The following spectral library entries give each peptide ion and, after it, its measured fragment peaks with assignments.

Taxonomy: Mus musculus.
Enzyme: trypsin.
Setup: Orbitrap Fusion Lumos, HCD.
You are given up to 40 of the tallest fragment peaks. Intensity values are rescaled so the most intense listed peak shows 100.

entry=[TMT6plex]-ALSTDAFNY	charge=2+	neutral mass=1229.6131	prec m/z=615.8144
• 120.0809 → 17.0 imm F
• 136.0758 → 7.3 imm Y
• 175.1185 → 3.4
• 178.3087 → 8.8
• 182.0810 → 5.1 y1
• 201.1230 → 5.6 int. LS
• 216.0650 → 4.3
• 230.1700 → 18.9 whole tag
• 237.0868 → 4.1
• 248.1807 → 5.6
• 262.0705 → 8.6
• 262.1182 → 3.7 int. FN
• 279.0973 → 7.0 y2-NH3
• 296.1236 → 3.3 y2
• 297.6812 → 4.0
• 301.2072 → 9.4 b1
• 362.2030 → 6.1
• 362.7044 → 7.2
• 367.2290 → 10.0
• 376.2752 → 8.3
• 414.2908 → 11.6 b2
• 480.3130 → 4.4
• 501.3227 → 10.7 b3
• 584.3600 → 6.0 b4-H2O
• 594.3557 → 4.9
• 602.3690 → 5.4 b4
• 634.2693 → 5.3
• 645.4116 → 3.5
• 699.3868 → 3.7 b5-H2O
• 717.3973 → 100.0 b5
• 723.3967 → 6.0
• 724.4032 → 6.1
• 747.3515 → 4.6
• 760.4384 → 6.7 a6
• 788.4340 → 41.7 b6
• 907.5074 → 7.6 a7
• 935.5014 → 4.2 b7
• 951.5086 → 3.6
• 952.5105 → 9.6
• 1050.5336 → 3.7
Probability correct: 0.99

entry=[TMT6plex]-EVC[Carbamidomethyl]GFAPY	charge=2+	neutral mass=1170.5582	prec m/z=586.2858
• 120.0809 → 8.6 imm F
• 159.0917 → 5.5
• 175.1190 → 9.8
• 230.1700 → 56.1 whole tag
• 248.1804 → 9.8
• 279.1337 → 100.0 y2
• 315.2588 → 6.7
• 331.2177 → 10.0 a1
• 343.2541 → 15.5
• 359.2125 → 29.6 b1
• 376.2753 → 79.6
• 430.2855 → 9.5 a2
• 456.3381 → 8.2
• 458.2805 → 23.4 b2
• 473.2919 → 11.8
• 487.3078 → 7.0
• 489.3595 → 19.3
• 499.3437 → 7.8
• 513.3596 → 8.5
• 514.3181 → 7.6
• 590.3149 → 6.4 a3
• 618.3112 → 24.3 b3
• 647.3362 → 7.9 a4
• 675.3326 → 81.2 b4
• 699.4299 → 6.6
• 716.3832 → 8.1
• 739.4349 → 6.5
• 757.4378 → 7.5
• 770.4614 → 10.3
• 794.4061 → 78.6 a5
• 822.4007 → 71.5 b5
• 828.4766 → 19.8
• 829.4675 → 11.7
• 841.4965 → 10.6
• 865.4424 → 11.1 a6
• 884.5184 → 6.0
• 893.4382 → 18.8 b6
• 1013.5918 → 7.2
• 1014.5879 → 18.6
• 1016.5961 → 12.4
Probability correct: 0.98

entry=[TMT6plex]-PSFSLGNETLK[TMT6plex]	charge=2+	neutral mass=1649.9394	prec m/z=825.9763
• 175.1188 → 6.3
• 176.1595 → 6.1
• 178.3109 → 6.9
• 186.1528 → 6.1
• 188.1596 → 7.7
• 230.1700 → 100.0 whole tag
• 288.2028 → 13.9
• 315.2593 → 7.7
• 343.2542 → 10.7
• 376.2753 → 24.6 y1
• 414.2547 → 9.8 b2
• 472.7937 → 46.2
• 489.3587 → 9.9 y2
• 506.3171 → 6.9
• 529.8149 → 18.6
• 561.3232 → 11.6 b3
• 572.8395 → 29.7
• 586.8368 → 66.2
• 587.4273 → 6.1
• 590.4068 → 9.0 y3
• 614.8491 → 7.3
• 615.3453 → 20.5
• 623.3632 → 33.0
• 628.3552 → 36.4
• 628.8456 → 7.1
• 637.3604 → 22.4
• 648.3541 → 16.0 b4
• 671.3914 → 8.7
• 733.4452 → 7.1 a5
• 761.4382 → 7.0 b5
• 890.5118 → 11.7 y6
• 932.5020 → 9.0 b7
• 1058.6211 → 6.5
• 1061.5420 → 9.2 b8
• 1090.6237 → 6.9 y8
• 1162.5936 → 7.5 b9
• 1172.6691 → 10.3
• 1421.7766 → 6.9
• 1493.8264 → 12.9
• 1495.8302 → 9.2
Probability correct: 0.99

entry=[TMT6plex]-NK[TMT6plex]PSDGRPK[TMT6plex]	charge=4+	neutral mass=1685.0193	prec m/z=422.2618
• 175.1190 → 4.9
• 178.3083 → 13.1
• 188.1593 → 7.8
• 197.1029 → 16.5
• 214.1297 → 11.7 int. GR
• 230.1700 → 100.0 whole tag
• 237.1677 → 19.8 y2++
• 248.1808 → 12.7
• 313.2436 → 6.0
• 329.1931 → 12.9 y7+++
• 337.2413 → 18.7
• 343.2276 → 5.2
• 343.7288 → 84.8 y4++
• 344.2125 → 16.5 b1
• 351.2387 → 19.2 b2++
• 361.2397 → 7.2
• 376.2752 → 42.1 y1
• 443.5934 → 6.9
• 464.8024 → 6.6
• 473.3281 → 83.6 y2
• 493.2836 → 13.2 y7++
• 500.7948 → 42.0 b5++
• 504.6305 → 5.5
• 509.9716 → 6.2
• 510.3048 → 21.5
• 528.3248 → 5.8
• 529.3291 → 10.8
• 530.3256 → 7.5
• 531.3347 → 8.2
• 537.8196 → 10.6
• 545.3463 → 6.5
• 584.8456 → 4.8
• 686.3889 → 11.5
• 687.8932 → 9.1
• 688.3990 → 9.7
• 828.4355 → 4.9
• 843.4539 → 14.9
• 845.4639 → 10.3
• 968.5354 → 5.0 y7-NH3
• 985.5648 → 11.9 y7
Probability correct: 0.99

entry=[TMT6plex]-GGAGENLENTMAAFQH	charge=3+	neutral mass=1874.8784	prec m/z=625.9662
• 120.0807 → 8.3 imm F
• 136.0754 → 9.0
• 156.0767 → 30.7 y1
• 175.1185 → 12.0
• 178.3054 → 15.5
• 178.3120 → 7.8
• 198.0868 → 7.7
• 201.1230 → 8.2
• 226.0814 → 8.4
• 230.1698 → 40.0 whole tag
• 248.1136 → 10.4
• 248.1805 → 27.5
• 249.0976 → 9.1
• 266.1241 → 6.7 y2-H2O
• 267.1081 → 18.5 y2-NH3
• 276.1335 → 8.6 int. FQ
• 284.1345 → 7.1 y2
• 343.2537 → 8.3
• 345.1964 → 7.5
• 375.1693 → 6.7 int. TMAA
• 376.2760 → 23.0
• 384.1746 → 8.9
• 384.6761 → 11.2
• 387.2547 → 7.5 a3
• 415.2499 → 27.1 b3
• 431.2036 → 9.5 y3
• 472.2727 → 25.4 b4
• 489.3580 → 7.6
• 502.2411 → 10.6 y4
• 513.3592 → 11.3
• 544.2916 → 10.8
• 573.2772 → 14.9 y5
• 573.3179 → 20.4 a5
• 601.3138 → 49.6 b5
• 604.2602 → 6.8
• 687.3602 → 14.7 a6
• 715.3562 → 100.0 b6
• 800.4455 → 7.9 a7
• 828.4388 → 13.0 b7
• 957.4828 → 11.0 b8
Probability correct: 0.99